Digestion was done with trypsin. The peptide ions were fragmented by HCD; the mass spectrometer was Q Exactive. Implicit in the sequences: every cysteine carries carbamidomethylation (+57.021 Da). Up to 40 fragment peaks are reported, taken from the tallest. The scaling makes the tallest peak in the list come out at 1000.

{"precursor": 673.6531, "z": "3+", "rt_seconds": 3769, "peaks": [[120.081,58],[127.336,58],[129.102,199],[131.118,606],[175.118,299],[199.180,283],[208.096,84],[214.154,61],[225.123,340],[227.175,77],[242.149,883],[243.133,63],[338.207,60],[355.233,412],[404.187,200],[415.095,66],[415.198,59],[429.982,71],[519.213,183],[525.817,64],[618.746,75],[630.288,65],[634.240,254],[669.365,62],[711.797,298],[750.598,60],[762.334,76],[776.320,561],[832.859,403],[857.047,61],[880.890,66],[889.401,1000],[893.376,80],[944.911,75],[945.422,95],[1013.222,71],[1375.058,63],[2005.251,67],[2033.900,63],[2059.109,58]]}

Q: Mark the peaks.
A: y1 at 175.118, internal LI-CO at 199.180, a2 at 214.154, b2-NH3 at 225.123, internal LI at 227.175, b2 at 242.149, internal IE at 243.133, b3-NH3 at 338.207, b3 at 355.233, y3 at 404.187, y4 at 519.213, y10++ at 618.746, y5 at 634.240, y12++ at 711.797, y6 at 762.334, y13++ at 776.320, y14++ at 832.859, y15-NH3++ at 880.890, y15++ at 889.401, y7 at 893.376, y16-NH3++ at 944.911

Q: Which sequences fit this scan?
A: LQLIESVNNDMKDDNDR (confident, 99%)

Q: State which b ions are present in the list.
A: b2 and b3.

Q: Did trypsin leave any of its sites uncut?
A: 1 altogether: after K12.